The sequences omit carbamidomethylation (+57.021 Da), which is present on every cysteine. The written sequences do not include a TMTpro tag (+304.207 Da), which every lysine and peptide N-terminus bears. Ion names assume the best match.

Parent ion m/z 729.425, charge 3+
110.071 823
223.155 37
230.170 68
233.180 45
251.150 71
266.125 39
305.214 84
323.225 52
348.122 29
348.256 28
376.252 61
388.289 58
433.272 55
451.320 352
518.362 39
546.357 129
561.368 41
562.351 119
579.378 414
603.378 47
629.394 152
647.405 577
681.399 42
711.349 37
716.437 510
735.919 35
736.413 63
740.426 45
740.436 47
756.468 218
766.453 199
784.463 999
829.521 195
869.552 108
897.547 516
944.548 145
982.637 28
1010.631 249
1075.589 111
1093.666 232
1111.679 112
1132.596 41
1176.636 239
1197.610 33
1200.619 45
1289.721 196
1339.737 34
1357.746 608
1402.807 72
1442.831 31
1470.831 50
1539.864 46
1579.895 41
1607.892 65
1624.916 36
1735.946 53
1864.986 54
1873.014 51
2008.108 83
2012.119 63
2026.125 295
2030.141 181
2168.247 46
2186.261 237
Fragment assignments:
* 451.320 = y1
* 579.378 = y2
* 716.437 = y3
* 829.521 = y4
* 944.548 = y5
* 1075.589 = y6
* 1176.636 = y7
* 1289.721 = y8
* 1402.807 = y9
* 1539.864 = y10
* 376.252 = b1
* 433.272 = b2
* 546.357 = b3
* 647.405 = b4
* 784.463 = b5
* 897.547 = b6
* 1010.631 = b7
* 1111.679 = b8
* 1357.746 = b10
* 1470.831 = b11
* 735.919 = b11²⁺
* 1607.892 = b12
* 1735.946 = b13
* 561.368 = y2-H2O
* 562.351 = y2-NH3
* 629.394 = b4-H2O
* 766.453 = b5-H2O
* 1093.666 = b8-H2O
* 1339.737 = b10-H2O
* 348.256 = a1
* 518.362 = a3
* 756.468 = a5
* 869.552 = a6
* 982.637 = a7
* 1442.831 = a11
* 1579.895 = a12
* 2186.261 = precursor
* 223.155 = int HI-CO
* 251.150 = int HI
* 266.125 = int HQ
* 348.122 = int TMD
* 110.071 = immonium H
* 305.214 = intact tag
Interpretation: AGLTHIITMDLHQK (prob. 0.50); or AGLTHLITMDLHQK (prob. 0.50)

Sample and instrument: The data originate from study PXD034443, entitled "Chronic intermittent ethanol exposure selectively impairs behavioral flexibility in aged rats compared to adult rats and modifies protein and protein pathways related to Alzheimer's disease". Sample source (organism): Rattus norvegicus. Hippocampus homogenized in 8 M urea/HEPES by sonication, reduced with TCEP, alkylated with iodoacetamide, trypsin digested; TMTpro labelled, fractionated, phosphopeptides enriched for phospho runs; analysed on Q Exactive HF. Sample conditions: material: hippocampus; time: aged (70 weeks old at start); tmt mix: ethanol gavage and water gavage rats; fraction: 15. Protease for the digest: trypsin. Mass spectrometer: Q Exactive HF.